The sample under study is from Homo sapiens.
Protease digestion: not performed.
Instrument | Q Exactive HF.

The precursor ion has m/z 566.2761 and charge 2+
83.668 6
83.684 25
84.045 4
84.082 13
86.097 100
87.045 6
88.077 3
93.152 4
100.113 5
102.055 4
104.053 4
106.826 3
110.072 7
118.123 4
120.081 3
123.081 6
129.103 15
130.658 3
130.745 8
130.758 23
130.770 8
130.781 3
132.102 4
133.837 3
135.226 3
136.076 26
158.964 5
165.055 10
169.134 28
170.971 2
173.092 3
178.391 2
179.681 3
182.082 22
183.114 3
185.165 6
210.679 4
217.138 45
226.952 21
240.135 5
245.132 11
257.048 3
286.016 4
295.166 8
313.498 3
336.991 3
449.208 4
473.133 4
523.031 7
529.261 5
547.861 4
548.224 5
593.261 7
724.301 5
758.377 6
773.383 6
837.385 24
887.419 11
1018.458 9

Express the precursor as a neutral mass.
The calculation (m/z − 1.00728) × 2 returns 1130.538 Da.

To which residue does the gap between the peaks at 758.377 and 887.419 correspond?
The spacing of 129.042 matches glutamate (E), whose residue mass is 129.043.

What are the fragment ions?
182.082 = y(1) | 295.166 = y(2) | 758.377 = y(6) | 887.419 = y(7) | 1018.458 = y(8) | 245.132 = b(2) | 837.385 = b(7) | 773.383 = b(7)-CH4SO | 217.138 = a(2) | 449.208 = int(STM[+15.9949]L) | 84.045 = imm. E-H2O | 84.082 = imm. K-NH3 | 86.097 = imm. L/I | 102.055 = imm. E | 104.053 = imm. M | 136.076 = imm. Y

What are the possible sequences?
IMEKSTM[+15.9949]LY
Certainty: secure, 98%

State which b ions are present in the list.
b2 and b7.